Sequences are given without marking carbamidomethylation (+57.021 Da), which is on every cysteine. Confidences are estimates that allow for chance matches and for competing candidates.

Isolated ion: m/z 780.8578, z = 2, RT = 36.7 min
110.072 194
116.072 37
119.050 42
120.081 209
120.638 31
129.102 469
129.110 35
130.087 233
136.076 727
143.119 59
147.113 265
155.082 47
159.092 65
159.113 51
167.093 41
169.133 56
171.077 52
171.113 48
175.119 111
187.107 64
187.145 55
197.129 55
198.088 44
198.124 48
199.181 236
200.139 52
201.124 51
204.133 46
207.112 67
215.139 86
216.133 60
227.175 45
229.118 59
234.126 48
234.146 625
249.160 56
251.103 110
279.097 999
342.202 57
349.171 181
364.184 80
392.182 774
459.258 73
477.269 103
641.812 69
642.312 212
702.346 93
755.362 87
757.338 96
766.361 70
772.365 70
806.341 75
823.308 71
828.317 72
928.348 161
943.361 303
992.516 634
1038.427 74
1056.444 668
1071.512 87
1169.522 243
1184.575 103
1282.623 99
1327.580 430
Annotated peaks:
mz,ion
129.102,y1-H2O
130.087,y1-NH3
136.076,imm(Y)
147.113,y1
199.181,internal LI-CO
201.124,internal DL-CO
216.133,y2-H2O
227.175,internal LI
229.118,internal DL
234.146,y2
251.103,a2
279.097,b2
342.202,internal DLI
349.171,y3
364.184,a3
392.182,b3
477.269,internal LILD(+21.98)
641.812,y11(2+)
755.362,b6
806.341,y7
943.361,y8
1038.427,y9-H2O
1056.444,y9
1169.522,y10
1282.623,y11
1327.580,b11
Possible peptides: {"YDLILDEQAEDSK, carrying a sodium ion in place of a proton (+21.982 Da) at an undetermined site": 0.90}
Species: Homo sapiens | Observed mass: 1559.701 Da

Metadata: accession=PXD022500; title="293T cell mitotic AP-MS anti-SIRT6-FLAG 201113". The sample originates from Homo sapiens. Proteins were subjected to digestion with trypsin. Recorded with HCD fragmentation (instrument: Q Exactive HF).